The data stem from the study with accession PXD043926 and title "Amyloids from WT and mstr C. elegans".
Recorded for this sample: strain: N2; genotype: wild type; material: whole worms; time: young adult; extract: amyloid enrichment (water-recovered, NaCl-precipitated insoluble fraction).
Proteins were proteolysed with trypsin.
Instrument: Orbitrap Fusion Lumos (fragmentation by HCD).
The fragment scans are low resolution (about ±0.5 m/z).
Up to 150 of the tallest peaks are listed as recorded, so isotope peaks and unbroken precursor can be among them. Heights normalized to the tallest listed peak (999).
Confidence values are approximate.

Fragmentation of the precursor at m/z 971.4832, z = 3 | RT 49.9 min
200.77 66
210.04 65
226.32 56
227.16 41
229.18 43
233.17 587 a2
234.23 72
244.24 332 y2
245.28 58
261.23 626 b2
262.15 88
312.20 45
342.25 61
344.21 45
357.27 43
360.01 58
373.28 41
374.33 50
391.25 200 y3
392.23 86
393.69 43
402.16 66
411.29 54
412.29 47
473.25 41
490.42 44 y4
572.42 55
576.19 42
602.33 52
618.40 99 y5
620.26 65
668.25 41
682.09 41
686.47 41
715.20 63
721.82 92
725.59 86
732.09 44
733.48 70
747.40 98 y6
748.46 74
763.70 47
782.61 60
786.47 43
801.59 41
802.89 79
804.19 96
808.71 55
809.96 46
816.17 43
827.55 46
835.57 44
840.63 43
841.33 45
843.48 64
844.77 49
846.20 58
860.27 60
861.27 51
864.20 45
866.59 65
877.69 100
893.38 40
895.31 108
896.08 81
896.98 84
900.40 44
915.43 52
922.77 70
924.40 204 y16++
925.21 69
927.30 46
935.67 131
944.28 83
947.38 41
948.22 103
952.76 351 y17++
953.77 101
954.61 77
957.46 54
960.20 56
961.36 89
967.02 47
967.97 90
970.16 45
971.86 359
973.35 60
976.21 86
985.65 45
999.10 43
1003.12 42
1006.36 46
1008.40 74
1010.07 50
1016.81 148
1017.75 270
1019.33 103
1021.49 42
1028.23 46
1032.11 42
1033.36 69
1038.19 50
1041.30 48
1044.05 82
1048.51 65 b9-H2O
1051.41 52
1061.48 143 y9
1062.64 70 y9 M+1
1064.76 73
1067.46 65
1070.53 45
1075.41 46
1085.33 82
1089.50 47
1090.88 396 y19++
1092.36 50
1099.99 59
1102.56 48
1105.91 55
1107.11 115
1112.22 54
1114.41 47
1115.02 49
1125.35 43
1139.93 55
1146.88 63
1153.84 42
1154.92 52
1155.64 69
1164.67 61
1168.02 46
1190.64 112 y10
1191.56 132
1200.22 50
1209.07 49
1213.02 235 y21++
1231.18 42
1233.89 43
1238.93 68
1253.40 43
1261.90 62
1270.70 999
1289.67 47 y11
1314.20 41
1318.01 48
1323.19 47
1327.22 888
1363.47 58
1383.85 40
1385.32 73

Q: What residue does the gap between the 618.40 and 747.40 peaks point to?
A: The separation is 129.00, consistent with glutamate (E) at residue mass 129.04.

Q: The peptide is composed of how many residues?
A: The peptide has 25 residues.

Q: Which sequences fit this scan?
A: FLIDDEFEGPNAKFVESNIEQVFPK, 99%

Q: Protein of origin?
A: Chitin-binding domain protein cbd-1 (cbd-1, O45599), residues 480 to 504.